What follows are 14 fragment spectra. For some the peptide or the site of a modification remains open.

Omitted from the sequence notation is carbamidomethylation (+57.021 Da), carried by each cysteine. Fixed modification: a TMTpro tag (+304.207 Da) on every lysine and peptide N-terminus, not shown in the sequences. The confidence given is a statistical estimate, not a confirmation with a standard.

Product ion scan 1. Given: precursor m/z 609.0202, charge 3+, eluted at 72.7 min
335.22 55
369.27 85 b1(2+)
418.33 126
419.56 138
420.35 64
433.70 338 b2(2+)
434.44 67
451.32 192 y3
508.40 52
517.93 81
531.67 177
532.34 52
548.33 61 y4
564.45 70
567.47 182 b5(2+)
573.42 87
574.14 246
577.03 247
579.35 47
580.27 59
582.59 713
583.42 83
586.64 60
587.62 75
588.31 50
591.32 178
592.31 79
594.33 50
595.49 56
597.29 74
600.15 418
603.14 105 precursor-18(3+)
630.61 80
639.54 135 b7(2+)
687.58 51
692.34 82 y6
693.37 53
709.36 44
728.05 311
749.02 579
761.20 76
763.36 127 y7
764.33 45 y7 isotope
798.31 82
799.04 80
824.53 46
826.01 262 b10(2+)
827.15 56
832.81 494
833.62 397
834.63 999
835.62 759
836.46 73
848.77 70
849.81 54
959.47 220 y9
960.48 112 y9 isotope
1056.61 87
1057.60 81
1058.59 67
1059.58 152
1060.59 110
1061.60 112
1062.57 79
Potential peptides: {"KEPVAGSPFER": "confident"}
Chemical formula: C70[13C]14H135N17[15N]4O23
Theoretical neutral mass: 1824.0391 Da
Mass error: -0.2 ppm
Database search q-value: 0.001

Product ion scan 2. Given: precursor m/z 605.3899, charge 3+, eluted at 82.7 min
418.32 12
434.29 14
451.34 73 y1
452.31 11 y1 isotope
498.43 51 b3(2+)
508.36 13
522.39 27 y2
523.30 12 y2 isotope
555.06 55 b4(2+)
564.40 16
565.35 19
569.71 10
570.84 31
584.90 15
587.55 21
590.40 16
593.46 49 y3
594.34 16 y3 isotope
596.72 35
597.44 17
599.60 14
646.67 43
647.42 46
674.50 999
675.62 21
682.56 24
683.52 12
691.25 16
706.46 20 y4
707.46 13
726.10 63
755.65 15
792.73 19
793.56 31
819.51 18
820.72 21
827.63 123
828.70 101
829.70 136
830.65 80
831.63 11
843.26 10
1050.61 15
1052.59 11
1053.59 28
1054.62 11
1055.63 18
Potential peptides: {"EKELLAAK": "fairly confident"}
Chemical formula: C64[13C]21H147N13[15N]6O22
Theoretical neutral mass: 1813.1495 Da
Mass error: -0.9 ppm
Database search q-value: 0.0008

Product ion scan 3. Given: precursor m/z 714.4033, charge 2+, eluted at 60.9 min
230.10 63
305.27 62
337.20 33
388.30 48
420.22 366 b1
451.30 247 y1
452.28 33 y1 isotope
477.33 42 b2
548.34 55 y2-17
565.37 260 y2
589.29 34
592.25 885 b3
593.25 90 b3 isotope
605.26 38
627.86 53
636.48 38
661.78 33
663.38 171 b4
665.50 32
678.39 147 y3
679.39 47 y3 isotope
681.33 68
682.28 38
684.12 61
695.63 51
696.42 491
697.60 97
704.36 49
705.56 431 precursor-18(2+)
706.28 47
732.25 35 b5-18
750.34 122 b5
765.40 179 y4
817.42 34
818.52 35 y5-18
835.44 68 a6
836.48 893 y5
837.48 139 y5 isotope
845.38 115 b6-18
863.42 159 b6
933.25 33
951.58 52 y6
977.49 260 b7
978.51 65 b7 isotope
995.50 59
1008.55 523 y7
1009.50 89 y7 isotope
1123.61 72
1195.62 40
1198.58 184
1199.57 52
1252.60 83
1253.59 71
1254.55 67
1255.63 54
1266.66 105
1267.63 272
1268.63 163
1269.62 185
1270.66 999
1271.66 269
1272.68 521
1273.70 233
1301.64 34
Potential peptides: {"DGDASLNK": "confident"}
Chemical formula: C48[13C]14H104N12[15N]4O21
Theoretical neutral mass: 1426.7913 Da
Mass error: +0.5 ppm
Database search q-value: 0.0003

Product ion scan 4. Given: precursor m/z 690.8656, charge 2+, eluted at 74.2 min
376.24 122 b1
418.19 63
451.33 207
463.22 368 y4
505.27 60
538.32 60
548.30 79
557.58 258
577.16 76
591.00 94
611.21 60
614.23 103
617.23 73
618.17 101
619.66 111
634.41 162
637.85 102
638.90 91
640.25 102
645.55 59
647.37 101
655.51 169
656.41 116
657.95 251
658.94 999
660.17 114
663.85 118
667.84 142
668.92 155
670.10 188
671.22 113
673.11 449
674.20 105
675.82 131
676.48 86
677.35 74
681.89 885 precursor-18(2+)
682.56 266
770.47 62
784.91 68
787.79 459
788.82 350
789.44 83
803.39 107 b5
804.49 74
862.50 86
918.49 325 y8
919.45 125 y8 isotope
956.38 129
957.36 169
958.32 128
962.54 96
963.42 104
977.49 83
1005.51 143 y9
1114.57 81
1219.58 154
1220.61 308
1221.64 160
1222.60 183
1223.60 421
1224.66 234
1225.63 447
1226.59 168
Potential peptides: {"ASNLLDCGAR": "fairly confident"}
Chemical formula: C50[13C]7H98N16[15N]2O19S
Theoretical neutral mass: 1379.7152 Da
Mass error: +1.1 ppm
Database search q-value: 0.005

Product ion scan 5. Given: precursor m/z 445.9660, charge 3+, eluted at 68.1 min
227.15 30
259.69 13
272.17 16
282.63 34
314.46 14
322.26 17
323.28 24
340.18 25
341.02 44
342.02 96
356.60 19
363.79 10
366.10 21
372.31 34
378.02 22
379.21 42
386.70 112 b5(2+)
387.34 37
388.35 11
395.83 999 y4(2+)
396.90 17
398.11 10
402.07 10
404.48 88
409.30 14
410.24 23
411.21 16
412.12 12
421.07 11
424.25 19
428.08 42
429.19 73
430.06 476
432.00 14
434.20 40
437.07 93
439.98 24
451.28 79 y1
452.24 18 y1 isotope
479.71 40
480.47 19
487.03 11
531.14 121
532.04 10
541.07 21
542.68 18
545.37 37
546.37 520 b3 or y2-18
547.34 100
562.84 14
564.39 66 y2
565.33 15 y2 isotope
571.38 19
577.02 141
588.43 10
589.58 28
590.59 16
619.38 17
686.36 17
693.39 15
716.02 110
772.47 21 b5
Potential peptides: {"GPSLLLK": "tentative"}

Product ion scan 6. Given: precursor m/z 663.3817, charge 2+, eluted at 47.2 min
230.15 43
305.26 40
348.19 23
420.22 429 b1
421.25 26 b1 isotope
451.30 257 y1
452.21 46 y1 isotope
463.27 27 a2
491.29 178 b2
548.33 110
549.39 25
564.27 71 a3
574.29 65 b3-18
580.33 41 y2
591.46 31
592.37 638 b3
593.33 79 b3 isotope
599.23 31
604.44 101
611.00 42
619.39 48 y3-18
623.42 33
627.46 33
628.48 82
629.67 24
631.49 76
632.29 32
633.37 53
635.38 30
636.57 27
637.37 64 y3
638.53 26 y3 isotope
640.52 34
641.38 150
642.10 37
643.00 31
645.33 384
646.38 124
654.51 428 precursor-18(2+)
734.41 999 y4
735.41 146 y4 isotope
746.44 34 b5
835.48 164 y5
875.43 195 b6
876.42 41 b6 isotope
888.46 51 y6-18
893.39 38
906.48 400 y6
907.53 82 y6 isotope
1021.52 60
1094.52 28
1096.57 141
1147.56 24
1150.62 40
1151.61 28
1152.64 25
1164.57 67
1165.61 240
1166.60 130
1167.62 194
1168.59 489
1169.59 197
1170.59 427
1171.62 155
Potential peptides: {"DATPGEK": "confident"}
Chemical formula: C45[13C]14H98N10[15N]4O19
Theoretical neutral mass: 1324.7484 Da
Mass error: +0.4 ppm
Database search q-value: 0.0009

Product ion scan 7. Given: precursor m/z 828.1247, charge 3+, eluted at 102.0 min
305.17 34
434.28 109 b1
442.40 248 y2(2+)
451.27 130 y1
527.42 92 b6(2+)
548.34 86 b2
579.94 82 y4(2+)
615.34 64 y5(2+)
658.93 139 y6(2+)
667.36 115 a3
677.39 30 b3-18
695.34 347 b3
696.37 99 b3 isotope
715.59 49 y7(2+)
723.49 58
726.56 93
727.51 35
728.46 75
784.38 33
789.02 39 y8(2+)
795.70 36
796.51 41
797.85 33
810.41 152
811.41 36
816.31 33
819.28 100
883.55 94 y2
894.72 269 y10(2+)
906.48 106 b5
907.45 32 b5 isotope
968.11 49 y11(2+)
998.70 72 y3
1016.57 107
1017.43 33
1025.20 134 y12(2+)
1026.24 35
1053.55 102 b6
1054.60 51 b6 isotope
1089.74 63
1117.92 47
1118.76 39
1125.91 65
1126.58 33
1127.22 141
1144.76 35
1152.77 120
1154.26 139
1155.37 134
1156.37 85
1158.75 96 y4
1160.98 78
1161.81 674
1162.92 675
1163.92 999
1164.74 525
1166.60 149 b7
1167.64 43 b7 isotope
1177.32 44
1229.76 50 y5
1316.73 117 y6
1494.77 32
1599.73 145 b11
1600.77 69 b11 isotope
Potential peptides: {"ENFPNFLSACDKK": "confident"}
Chemical formula: C93[13C]21H179N21[15N]6O31S
Theoretical neutral mass: 2481.3508 Da
Mass error: +0.6 ppm
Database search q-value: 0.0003

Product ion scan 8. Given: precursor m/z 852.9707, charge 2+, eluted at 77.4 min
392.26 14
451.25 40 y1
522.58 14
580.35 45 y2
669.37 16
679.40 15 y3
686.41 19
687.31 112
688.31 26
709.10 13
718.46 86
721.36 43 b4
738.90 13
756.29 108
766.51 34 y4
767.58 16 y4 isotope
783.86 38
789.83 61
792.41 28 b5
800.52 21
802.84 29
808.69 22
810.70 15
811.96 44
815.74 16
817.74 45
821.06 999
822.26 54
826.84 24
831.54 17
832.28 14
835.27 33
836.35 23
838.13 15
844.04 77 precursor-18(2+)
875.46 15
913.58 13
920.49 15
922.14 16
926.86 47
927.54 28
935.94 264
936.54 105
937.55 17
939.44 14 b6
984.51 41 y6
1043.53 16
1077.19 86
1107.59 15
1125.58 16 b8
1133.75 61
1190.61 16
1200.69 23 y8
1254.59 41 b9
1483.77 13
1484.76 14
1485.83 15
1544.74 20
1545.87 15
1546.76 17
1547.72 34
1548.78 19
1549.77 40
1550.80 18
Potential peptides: {"SLSEAM[+15.9949]SVEK": "fairly confident"}
Chemical formula: C60[13C]14H127N13[15N]4O25S
Theoretical neutral mass: 1703.9261 Da
Mass error: +0.4 ppm
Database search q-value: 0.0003

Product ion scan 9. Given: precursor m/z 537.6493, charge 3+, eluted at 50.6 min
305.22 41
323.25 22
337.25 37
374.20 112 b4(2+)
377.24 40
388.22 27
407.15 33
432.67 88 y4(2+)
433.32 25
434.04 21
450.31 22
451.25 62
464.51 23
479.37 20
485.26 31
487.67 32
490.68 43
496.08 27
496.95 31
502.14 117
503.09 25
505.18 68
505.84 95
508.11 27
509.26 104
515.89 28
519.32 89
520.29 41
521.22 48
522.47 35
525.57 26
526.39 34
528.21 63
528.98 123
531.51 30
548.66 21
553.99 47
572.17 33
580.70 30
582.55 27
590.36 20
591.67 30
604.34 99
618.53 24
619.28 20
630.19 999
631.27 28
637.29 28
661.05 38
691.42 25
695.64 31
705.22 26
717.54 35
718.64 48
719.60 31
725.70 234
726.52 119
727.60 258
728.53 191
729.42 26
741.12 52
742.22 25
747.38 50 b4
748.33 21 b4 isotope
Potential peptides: {"AELEEQKR": "fairly confident"}
Chemical formula: C57[13C]14H121N15[15N]4O22
Theoretical neutral mass: 1609.9285 Da
Mass error: -1.5 ppm
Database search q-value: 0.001

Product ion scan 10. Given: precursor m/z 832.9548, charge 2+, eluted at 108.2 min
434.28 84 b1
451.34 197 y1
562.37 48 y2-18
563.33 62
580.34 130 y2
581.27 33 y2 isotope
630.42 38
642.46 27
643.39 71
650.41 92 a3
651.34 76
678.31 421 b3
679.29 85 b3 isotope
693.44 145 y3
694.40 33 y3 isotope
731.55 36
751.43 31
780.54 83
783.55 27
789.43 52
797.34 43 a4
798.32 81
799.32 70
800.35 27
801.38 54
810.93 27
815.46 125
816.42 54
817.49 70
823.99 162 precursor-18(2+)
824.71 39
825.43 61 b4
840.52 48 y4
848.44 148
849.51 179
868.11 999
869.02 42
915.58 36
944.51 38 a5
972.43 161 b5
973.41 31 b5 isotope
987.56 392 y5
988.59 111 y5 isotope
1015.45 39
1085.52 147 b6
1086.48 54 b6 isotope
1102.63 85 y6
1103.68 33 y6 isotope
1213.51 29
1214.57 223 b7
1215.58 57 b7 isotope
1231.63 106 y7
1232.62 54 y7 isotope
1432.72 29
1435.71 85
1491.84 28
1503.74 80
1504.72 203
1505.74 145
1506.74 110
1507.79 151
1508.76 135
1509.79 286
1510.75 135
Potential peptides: {"EEDFFLEK": "confident"}
Chemical formula: C65[13C]14H119N11[15N]4O23
Theoretical neutral mass: 1663.8954 Da
Mass error: -0.2 ppm
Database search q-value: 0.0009

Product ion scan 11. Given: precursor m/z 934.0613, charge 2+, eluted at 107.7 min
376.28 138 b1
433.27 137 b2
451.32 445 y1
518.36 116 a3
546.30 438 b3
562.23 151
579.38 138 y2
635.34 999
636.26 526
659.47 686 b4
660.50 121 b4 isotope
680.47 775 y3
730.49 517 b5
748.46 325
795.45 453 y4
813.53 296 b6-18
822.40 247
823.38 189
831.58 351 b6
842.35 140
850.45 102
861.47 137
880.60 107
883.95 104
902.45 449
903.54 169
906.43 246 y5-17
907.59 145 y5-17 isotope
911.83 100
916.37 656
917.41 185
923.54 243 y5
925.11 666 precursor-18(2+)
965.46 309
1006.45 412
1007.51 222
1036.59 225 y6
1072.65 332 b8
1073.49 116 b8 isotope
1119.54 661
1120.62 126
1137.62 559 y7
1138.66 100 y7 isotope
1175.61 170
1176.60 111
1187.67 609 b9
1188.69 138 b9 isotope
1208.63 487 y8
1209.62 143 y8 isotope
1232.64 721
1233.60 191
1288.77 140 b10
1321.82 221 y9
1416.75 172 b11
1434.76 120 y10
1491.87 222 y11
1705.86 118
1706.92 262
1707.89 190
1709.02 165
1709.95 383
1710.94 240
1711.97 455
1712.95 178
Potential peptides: {"AGLLATLQDTQK": "confident"}
Chemical formula: C70[13C]14H145N17[15N]4O25
Theoretical neutral mass: 1866.1072 Da
Mass error: +0.5 ppm
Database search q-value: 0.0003

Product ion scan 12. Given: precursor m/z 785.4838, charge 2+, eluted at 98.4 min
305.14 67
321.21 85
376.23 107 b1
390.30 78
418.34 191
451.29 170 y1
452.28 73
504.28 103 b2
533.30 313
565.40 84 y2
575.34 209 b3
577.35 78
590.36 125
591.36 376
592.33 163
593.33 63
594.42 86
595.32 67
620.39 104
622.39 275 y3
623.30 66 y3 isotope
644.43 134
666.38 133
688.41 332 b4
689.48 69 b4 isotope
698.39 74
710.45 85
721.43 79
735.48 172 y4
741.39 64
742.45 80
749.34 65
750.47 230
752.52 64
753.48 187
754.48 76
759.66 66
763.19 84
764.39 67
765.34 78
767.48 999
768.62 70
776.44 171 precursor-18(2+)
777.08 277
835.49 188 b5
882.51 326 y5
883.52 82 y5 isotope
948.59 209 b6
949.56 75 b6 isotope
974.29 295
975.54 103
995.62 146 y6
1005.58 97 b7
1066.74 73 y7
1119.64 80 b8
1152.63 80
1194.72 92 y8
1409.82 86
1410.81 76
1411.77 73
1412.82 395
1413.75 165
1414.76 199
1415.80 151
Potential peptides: {"AQAIFLGNK": "confident"}
Chemical formula: C60[13C]14H122N14[15N]4O18
Theoretical neutral mass: 1568.9536 Da
Mass error: -0.3 ppm
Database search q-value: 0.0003

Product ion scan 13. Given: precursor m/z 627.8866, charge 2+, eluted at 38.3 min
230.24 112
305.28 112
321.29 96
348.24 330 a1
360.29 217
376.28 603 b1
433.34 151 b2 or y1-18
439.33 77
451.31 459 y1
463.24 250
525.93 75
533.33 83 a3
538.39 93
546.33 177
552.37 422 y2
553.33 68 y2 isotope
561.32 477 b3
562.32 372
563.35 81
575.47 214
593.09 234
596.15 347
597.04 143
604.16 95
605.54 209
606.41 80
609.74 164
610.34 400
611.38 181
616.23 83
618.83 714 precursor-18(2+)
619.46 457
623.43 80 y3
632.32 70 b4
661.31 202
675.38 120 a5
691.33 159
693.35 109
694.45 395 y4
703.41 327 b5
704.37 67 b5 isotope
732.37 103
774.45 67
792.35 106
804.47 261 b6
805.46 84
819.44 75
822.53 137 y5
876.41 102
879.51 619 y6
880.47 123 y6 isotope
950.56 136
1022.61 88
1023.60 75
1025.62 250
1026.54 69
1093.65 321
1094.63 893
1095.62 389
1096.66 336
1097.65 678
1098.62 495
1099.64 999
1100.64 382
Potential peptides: {"AGQAATK": "confident"}
Chemical formula: C42[13C]14H97N11[15N]4O16
Theoretical neutral mass: 1253.7589 Da
Mass error: -0.2 ppm
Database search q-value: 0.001

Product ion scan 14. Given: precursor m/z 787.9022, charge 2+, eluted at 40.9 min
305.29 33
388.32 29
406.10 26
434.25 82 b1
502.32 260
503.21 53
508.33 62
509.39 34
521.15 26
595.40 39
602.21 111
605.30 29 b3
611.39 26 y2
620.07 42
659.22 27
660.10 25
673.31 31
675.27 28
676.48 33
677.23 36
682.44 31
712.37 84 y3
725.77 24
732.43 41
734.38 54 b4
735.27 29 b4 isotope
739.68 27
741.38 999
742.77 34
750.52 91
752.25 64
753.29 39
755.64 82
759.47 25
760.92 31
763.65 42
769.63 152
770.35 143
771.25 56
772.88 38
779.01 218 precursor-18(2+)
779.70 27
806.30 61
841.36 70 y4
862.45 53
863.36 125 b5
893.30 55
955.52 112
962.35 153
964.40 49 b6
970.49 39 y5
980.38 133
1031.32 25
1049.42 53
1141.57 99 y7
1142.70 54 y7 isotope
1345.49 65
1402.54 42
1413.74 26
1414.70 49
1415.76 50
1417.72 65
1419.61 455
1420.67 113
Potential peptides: {"EGNEETCK": "fairly confident"}
Chemical formula: C52[13C]14H109N13[15N]4O24S
Theoretical neutral mass: 1573.7903 Da
Mass error: -0.3 ppm
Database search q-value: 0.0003

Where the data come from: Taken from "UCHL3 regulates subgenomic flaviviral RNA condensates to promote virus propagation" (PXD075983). Sample from Homo sapiens. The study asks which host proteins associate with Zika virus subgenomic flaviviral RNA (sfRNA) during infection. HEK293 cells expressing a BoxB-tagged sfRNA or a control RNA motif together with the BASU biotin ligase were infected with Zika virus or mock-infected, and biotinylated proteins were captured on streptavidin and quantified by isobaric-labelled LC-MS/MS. Recorded for this sample: strain: HEK293; material: streptavidin pulldown of cell lysate; extract: biotinylated proteins (BASU proximity labelling, streptavidin enrichment); mixed conditions: ZIKV sfRNA-BoxB or control RNA motif, Zika virus or mock infection. The peptides result from digestion with trypsin. Measured on Q Exactive HF (CID). Fragment m/z values are accurate only to about 0.5.